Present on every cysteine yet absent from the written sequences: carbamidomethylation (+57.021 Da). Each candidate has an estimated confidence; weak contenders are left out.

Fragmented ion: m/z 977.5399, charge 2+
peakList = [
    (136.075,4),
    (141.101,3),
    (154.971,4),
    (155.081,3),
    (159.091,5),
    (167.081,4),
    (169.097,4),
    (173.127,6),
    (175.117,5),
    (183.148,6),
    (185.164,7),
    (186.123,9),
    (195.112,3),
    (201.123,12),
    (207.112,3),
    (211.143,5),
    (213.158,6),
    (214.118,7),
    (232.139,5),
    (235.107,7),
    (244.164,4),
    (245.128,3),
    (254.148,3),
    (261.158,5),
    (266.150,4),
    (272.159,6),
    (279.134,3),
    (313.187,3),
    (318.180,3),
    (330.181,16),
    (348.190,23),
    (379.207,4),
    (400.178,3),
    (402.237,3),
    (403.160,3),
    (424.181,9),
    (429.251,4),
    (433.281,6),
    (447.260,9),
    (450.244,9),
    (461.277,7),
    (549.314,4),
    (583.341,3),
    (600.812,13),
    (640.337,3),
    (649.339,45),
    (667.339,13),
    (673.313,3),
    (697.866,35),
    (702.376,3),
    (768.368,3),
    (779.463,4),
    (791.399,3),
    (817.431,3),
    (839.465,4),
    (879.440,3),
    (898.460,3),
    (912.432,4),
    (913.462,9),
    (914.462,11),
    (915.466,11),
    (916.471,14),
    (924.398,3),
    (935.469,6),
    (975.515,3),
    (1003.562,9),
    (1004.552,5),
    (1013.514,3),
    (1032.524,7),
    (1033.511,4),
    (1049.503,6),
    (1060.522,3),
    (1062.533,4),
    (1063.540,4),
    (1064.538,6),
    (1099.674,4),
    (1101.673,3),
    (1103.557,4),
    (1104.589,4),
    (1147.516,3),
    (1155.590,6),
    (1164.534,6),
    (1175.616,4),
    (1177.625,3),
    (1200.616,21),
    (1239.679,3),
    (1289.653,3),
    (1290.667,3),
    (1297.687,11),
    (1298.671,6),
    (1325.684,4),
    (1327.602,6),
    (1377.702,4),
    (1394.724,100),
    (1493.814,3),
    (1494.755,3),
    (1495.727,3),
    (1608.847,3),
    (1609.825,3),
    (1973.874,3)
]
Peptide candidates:
* ISFLVPPPAGGTEEVATIR, probability 99%
Modified residues: none
Formula: C89H144N22O27
Share of listed intensity explained: 55%
Backbone bonds with an ion: 12 of 18
From protein: Alpha-2-macroglobulin-like protein 1 (A2ML1, A8K2U0)
Species: Homo sapiens
Peptide ends: one end was not made by the enzyme
Residues the ladder does not order: I1-S2, G11-T12, E13-V15, A16-I18
Peak assignments: 141.101 = internal-PA-CO | 169.097 = internal-PA | 173.127 = a_2 | 175.117 = y_1 | 185.164 = internal-LV-CO | 195.112 = internal-PP | 201.123 = b_2 | 207.112 = internal-SF-CO | 213.158 = internal-LV | 235.107 = internal-SF | 254.148 = internal-VAT-H2O | 261.158 = internal-FL | 266.150 = internal-PPA | 272.159 = internal-VAT | 330.181 = b_3-H2O | 348.190 = b_3 | 433.281 = a_4 | 447.260 = internal-SFLV | 461.277 = b_4 | 600.812 = y_12++ | 640.337 = y_13-H2O++ | 649.339 = y_13++ | 697.866 = y_14++ | 817.431 = y_7 | 975.515 = y_9 | 1032.524 = y_10 | 1103.557 = y_11 | 1200.616 = y_12 | 1297.687 = y_13 | 1377.702 = b_14-H2O | 1394.724 = y_14 | 1493.814 = y_15 | 1494.755 = b_15

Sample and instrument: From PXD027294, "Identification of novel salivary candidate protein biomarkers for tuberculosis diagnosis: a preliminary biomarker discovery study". Species sampled: Homo sapiens. The digesting enzyme was trypsin. Precursors were fragmented using HCD; instrument: Q Exactive.